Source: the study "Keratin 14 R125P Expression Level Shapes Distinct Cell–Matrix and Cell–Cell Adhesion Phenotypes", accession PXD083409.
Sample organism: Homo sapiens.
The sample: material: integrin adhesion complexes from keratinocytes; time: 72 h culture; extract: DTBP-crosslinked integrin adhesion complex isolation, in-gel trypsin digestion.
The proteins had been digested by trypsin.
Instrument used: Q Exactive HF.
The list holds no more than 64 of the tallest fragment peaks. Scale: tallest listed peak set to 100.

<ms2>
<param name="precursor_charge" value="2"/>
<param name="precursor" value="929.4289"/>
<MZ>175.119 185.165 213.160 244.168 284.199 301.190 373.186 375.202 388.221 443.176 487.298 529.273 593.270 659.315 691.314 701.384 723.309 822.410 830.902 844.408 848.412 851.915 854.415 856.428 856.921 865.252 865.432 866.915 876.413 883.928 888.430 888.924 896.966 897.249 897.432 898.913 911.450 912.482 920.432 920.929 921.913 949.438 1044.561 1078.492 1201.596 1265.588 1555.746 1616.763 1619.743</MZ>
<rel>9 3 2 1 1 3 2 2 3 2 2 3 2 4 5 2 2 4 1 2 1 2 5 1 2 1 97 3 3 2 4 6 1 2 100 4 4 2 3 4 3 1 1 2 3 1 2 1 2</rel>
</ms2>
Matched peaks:
| m/z | ion |
|---|---|
| 175.119 | y1 |
| 375.202 | y3 |
| 593.270 | y5 |
| 723.309 | y11 2+ |
| 213.160 | b2 |
| 284.199 | b3 |
| 1265.588 | b10 |
| 529.273 | y5-CH4SO |
| 949.438 | y8-CH4SO |
| 691.314 | y11-CH4SO 2+ |
| 1201.596 | b10-CH4SO |
| 1619.743 | b14-CH4SO |
| 185.165 | a2 |
| 897.432 | precursor-CH4SO 2+ |
| 920.432 | precursor-H2O 2+ |
| 920.929 | precursor-NH3 2+ |
Best hit: VLAEM[Oxidation]REQYEAM[Oxidation]AER 0.90
Modifications: oxidation on M5 and oxidation on M12
Formula: C76H124N22O28S2
Monoisotopic mass: 1856.8397 Da
Precursor mass error: +1.9 ppm
Intensity explained: 45%
Cleavages seen: 6 of 14
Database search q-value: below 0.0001
Source protein: Keratin, type I cytoskeletal 13 (KRT13, P13646)
Protein's organism: Homo sapiens
Residues the ladder does not order: V1-L2, M5-E10, A11-M12, A13-E14